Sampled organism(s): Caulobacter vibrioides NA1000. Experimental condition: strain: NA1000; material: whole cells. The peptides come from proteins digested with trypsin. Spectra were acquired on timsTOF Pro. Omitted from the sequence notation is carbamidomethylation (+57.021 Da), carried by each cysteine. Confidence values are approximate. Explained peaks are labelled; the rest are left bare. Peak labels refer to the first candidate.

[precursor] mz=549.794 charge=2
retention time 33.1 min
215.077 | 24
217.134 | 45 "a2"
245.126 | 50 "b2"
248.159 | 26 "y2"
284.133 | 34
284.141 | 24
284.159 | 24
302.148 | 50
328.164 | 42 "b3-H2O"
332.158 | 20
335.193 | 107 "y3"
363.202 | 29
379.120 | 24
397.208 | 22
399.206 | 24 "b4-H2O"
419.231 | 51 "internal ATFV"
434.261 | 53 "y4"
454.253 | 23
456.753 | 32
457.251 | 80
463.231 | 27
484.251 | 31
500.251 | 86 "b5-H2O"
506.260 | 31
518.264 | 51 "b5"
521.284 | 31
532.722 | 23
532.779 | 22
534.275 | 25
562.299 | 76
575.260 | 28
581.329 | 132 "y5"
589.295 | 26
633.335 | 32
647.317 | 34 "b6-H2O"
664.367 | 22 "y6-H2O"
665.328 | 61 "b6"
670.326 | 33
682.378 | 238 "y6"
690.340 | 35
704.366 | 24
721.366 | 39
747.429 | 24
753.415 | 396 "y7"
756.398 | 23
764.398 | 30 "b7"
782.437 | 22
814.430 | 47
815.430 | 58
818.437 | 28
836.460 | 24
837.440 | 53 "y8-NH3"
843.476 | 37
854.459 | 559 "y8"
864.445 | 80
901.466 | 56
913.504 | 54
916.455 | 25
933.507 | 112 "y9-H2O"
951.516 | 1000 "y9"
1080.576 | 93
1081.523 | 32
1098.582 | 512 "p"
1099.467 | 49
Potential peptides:
1) FPTATFVSTK (firm)
Formula: C52H79N11O15
Bond coverage: 8 of 9
Precursor neutral mass: 1097.573 Da
Stretches of unproven order: T9-K10